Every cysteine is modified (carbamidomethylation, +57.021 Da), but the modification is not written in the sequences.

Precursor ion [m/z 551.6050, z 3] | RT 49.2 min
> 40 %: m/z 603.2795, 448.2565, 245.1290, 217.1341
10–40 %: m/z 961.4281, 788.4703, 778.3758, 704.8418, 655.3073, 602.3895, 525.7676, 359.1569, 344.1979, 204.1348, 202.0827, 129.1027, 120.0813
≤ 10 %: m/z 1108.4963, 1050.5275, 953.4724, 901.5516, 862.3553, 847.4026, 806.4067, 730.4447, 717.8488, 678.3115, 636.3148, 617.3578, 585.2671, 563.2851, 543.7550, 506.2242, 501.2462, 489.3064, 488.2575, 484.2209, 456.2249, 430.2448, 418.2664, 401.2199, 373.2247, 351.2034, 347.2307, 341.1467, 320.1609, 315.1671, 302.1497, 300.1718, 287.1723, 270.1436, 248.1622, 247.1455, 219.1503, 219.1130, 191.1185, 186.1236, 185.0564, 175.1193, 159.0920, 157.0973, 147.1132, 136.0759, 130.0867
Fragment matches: 147.1132 y1; 204.1348 y2; 351.2034 y3; 448.2565 y4; 563.2851 y5; 678.3115 y6; 806.4067 y7; 953.4724 y8; 1050.5275 y9; 525.7676 y9(2+); 655.3073 y12(2+); 704.8418 y13(2+); 778.3758 y14(2+); 245.1290 b2; 344.1979 b3; 401.2199 b4; 603.2795 b6; 847.4026 b8; 129.1027 y1-H2O; 130.0867 y1-NH3; 186.1236 y2-H2O; 430.2448 y4-H2O; 585.2671 b6-H2O; 217.1341 a2; 373.2247 a4; 157.0973 internal-VG; 219.1503 internal-FV-CO; 247.1455 internal-FV; 302.1497 internal-PFG; 359.1569 internal-KDD; 506.2242 internal-FKDD; 120.0813 imm(F)
Proposed peptides:
1) PFVGSDPFKDDPFGK	99%
Molecular formula: C78H109N17O23; Theoretical neutral mass: 1651.7882 Da; Precursor error: +3.0 ppm; Intensity explained: 73%; Observed mass: 1651.793 Da

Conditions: This one is from Homo sapiens. Tandem mass spectra were obtained by HCD.